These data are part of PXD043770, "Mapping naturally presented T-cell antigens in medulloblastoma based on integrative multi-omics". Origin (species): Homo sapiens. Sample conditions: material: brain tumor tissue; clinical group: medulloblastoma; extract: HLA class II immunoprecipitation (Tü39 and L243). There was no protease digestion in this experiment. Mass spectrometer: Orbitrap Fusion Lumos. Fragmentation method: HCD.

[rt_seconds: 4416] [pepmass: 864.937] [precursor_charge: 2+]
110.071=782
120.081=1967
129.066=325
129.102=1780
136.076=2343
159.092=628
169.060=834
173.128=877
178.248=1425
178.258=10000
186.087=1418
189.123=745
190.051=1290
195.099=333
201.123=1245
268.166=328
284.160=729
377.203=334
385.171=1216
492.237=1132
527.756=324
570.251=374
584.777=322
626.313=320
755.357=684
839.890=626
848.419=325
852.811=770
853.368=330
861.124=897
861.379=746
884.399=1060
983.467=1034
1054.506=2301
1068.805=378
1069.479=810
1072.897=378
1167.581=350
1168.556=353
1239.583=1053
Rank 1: GQPSAEIQEEVALTSLG
Assignment confidence: 0.90
Modifications: none
Cleavages seen: 7 of 16
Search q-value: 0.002
Protein: Inactive tyrosine-protein kinase 7 (PTK7, Q13308)
Protein positions: 757-773
Residues whose order the peaks leave open: G1-Q2, P3-E6, I7-E10, T14-S15, L16-G17
Interpreted peaks:
* 189.123 = y2 +LG
* 377.203 = y4 +TS
* 186.087 = b2 +GQ
* 570.251 = b6
* 1069.479 = b10
* 1168.556 = b11 +V
* 1239.583 = b12 +A
* 169.060 = b2-NH3